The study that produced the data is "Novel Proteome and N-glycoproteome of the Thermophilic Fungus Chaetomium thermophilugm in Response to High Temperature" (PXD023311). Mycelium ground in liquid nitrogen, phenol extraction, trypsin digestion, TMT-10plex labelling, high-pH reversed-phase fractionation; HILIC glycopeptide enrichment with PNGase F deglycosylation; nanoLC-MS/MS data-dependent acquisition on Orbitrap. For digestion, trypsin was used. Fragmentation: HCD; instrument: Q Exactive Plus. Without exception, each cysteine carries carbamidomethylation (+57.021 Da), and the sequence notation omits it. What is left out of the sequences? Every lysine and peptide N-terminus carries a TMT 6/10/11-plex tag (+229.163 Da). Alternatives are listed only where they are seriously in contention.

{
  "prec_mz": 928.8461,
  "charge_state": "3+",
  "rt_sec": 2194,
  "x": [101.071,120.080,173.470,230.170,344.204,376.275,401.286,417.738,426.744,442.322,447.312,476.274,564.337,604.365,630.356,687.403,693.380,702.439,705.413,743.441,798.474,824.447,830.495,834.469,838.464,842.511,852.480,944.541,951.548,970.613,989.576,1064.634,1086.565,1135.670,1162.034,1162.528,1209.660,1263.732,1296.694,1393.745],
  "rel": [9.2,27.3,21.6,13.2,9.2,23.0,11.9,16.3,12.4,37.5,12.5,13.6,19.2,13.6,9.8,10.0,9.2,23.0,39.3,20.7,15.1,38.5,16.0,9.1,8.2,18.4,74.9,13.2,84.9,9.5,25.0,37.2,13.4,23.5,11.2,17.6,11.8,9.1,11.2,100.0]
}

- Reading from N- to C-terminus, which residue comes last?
  Arginine [R].

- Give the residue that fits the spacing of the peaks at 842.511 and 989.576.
  Measured gap 147.065 versus residue mass 147.068: a match to phenylalanine (F).

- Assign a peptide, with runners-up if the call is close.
  FVQTFVLAQQPSGYFVLNDILR, probability 99%

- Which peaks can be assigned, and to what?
    101.071 Imm-Q
  120.080 Imm-F
  230.170 cleaved tag
  401.286 y3
  604.365 b3
  630.356 y5
  687.403 b4-18
  705.413 b4
  743.441 y6
  834.469 b5-18
  842.511 y7
  852.480 b5
  951.548 b6
  989.576 y8
  1064.634 b7
  1135.670 b8
  1209.660 y10
  1263.732 b9
  1296.694 y11
  1393.745 y12

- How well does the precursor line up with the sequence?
  The error is -1.7 ppm relative to the theoretical m/z of 928.8477.

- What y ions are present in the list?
  y3, y5, y6, y7, y8, y10, y11 and y12.

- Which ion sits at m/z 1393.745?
  The annotation at m/z 1393.745 is y12, which stands for the last 12 residues (PSGYFVLNDILR), charge 1+.